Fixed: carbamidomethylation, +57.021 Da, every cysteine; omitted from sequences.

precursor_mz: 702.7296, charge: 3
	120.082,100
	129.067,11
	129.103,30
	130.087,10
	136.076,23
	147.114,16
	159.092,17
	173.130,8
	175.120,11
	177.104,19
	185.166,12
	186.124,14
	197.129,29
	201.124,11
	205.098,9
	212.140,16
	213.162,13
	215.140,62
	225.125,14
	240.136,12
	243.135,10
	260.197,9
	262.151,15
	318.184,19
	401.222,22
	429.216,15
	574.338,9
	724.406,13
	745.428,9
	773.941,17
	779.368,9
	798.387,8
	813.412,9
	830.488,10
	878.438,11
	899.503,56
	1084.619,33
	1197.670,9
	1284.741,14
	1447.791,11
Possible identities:
  EIGFIVYSIGKPLDQWLK - 0.99
Modifications: none; Chemical formula: C102H156N22O26; Calculated monoisotopic mass: 2105.1561 Da; Precursor error: +5.2 ppm; Intensity explained: 77%; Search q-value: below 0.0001; Precursor neutral mass: 2105.167 Da; Residues the ladder does not order: E1-I2, G3-F4, S8-I9, G10-K11, P12-D14, Q15-W16
Identified fragments: 120.082 = imm. F; 129.103 = y1-18; 130.087 = y1-17; 136.076 = imm. Y; 147.114 = y1; 159.092 = imm. W; 173.130 = internal-SI-28; 177.104 = internal-GF-28; 185.166 = internal-IV-28; 186.124 = internal-GK; 201.124 = internal-SI; 205.098 = internal-GF; 213.162 = internal-IV; 215.140 = a2; 225.125 = b2-18; 243.135 = b2; 260.197 = y2; 318.184 = internal-IGF; 429.216 = b4-18; 574.338 = y4; 724.406 = y12(2+); 773.941 = y13(2+); 830.488 = y14(2+); 899.503 = y7; 1084.619 = y9; 1284.741 = y11; 1447.791 = y12

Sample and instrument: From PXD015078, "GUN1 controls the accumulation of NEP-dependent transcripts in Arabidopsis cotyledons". This one is from Arabidopsis thaliana. Experimental condition: strain: Col-0; genotype: wild type; material: seedlings (cotyledons); treatment: lincomycin; time: 6 days after sowing; extract: soluble protein fraction. The sample was digested using trypsin. Instrument = Q Exactive.